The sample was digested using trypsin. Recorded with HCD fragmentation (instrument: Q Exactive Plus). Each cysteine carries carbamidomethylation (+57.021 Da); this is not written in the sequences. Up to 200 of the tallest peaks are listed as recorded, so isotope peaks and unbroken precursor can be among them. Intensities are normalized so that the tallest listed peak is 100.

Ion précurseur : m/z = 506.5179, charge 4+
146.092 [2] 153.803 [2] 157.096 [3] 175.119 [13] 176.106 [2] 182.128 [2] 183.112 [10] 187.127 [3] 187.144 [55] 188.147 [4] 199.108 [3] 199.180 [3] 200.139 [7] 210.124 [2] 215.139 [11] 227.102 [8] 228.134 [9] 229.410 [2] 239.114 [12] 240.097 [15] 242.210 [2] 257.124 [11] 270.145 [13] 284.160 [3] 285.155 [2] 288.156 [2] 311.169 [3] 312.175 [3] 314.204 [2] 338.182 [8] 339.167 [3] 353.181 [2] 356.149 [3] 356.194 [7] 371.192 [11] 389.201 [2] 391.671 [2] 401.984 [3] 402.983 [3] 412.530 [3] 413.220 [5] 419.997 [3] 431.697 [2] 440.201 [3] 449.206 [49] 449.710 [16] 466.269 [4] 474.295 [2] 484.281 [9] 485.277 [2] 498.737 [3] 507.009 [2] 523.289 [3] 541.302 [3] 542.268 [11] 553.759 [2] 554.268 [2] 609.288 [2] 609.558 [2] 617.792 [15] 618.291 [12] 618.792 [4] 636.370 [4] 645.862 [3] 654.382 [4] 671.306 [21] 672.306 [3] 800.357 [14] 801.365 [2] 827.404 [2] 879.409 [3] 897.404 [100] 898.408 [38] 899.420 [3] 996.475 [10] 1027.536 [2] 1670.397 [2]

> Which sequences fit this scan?
TLSSIIGVQQVPEEETHR [0.99]

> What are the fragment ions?
internal-GV 157.096
y1 175.119
a2 187.144
a2 isotope 188.147
internal-PE-CO 199.108
internal-VQ-CO 200.139
b2 215.139
internal-PE 227.102
internal-VQ 228.134
internal-TH 239.114
internal-QQ 257.124
internal-LSS-H2O 270.145
b3-H2O 284.160
internal-GVQ 285.155
internal-LSS 288.156
internal-SII 314.204
internal-VQQ 356.194
b4-H2O 371.192
b4 389.201
y6-H2O 2+ 391.671
y3 413.220
y7-H2O 2+ 440.201
y7 2+ 449.206
y7 2+ isotope 449.710
b5-H2O 484.281
y8 2+ 498.737
y4 542.268
y9-H2O 2+ 553.759
y10-H2O 2+ 617.792
y10-H2O 2+ isotope 618.291
y10-H2O 2+ 2nd isotope 618.792
b7-H2O 654.382
y5 671.306
y5 isotope 672.306
y6 800.357
y6 isotope 801.365
y7 897.404
y7 isotope 898.408
y8 996.475

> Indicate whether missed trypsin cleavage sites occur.
The peptide contains none.